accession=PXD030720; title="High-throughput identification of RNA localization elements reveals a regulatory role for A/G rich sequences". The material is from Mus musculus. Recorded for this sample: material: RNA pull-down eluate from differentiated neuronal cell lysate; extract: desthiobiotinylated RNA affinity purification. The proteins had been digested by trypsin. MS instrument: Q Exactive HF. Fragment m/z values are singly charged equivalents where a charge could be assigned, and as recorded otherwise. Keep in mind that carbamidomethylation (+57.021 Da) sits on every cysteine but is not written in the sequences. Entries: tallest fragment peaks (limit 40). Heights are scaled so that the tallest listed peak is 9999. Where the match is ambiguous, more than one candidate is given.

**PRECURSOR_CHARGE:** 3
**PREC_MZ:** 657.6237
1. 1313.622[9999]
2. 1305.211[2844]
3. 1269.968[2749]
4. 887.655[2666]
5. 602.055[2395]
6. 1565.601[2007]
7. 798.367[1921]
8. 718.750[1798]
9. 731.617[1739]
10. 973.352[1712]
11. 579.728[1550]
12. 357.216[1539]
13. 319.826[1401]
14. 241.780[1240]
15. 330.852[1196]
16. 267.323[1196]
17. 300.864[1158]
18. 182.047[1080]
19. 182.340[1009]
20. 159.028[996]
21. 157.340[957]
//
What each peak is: 798.367: y7 | 357.216: b3 +DKI
Candidate: DKISDNNEQETSNYDAK [weak, 60%]; alternatively another sequence or form [weak, 40%]
Precursor neutral mass: 1969.849 Da